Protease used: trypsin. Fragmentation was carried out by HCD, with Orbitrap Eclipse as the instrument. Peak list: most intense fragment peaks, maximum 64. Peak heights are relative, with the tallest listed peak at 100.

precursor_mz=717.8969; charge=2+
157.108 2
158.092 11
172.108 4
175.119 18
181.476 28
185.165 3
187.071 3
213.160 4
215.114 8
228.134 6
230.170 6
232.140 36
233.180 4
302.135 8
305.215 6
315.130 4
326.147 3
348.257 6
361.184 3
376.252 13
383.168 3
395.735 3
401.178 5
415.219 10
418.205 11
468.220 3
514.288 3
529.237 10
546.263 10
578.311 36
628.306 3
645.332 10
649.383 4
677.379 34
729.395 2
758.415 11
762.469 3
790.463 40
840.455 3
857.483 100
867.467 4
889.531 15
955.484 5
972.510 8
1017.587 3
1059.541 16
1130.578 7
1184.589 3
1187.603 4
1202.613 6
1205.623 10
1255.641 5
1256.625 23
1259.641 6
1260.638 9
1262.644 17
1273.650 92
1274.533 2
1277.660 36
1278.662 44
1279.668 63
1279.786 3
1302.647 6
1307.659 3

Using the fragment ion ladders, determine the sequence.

The neutral mass of the precursor (m/z 717.8969, 2+) is 1433.779 Da.

Series: y; read from: C-terminus; start: water plus a proton (19.018):
y1 175.119: +156.101 = R
y2 232.140: +57.021 = G
y3 361.184: +129.044 = E
y4 418.205: +57.021 = G
y5 546.263: +128.058 = Q
y6 645.332: +99.069 = V
y7 758.415: +113.083 = L/I
y8 857.483: +99.068 = V
y9 972.510: +115.027 = D
y10 1059.541: +87.031 = S
Between the last y ion and the whole peptide (MH+): 375.25 = A with the terminal +304.21

Reading the b ions from the N-terminus, with a proton (1.007) as the start:
b1 376.252: +375.245 = A with the terminal +304.21
b3 578.311: +202.059 = perhaps A + M, or D + S (order unknown)
b4 677.379: +99.068 = V
b5 790.463: +113.084 = L/I
b6 889.531: +99.068 = V
b7 1017.587: +128.056 = Q

The peptide in the match is (+304.21)-ASDVLVQGEGR, at 1433.780 Da by calculation. Caveat: nothing in these steps tells L from I.

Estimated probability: 0.99
Identified fragments: {"y(1)-H2O": 157.108, "y(1)-NH3": 158.092, "y(1)": 175.119, "int. VL-CO": 185.165, "int. GE": 187.071, "int. VL": 213.160, "y(2)-NH3": 215.114, "int. VQ": 228.134, "y(2)": 232.140, "int. SDV": 302.135, "tag ion": 305.215, "int. QGE": 315.130, "a(1)": 348.257, "y(3)": 361.184, "b(1)": 376.252, "y(4)-NH3": 401.178, "int. SDVL": 415.219, "y(4)": 418.205, "y(5)-NH3": 529.237, "y(5)": 546.263, "b(3)": 578.311, "y(6)-NH3": 628.306, "y(6)": 645.332, "a(4)": 649.383, "b(4)": 677.379, "y(7)": 758.415, "a(5)": 762.469, "b(5)": 790.463, "y(8)-NH3": 840.455, "y(8)": 857.483, "b(6)": 889.531, "y(9)-NH3": 955.484, "y(9)": 972.510, "b(7)": 1017.587, "y(10)": 1059.541}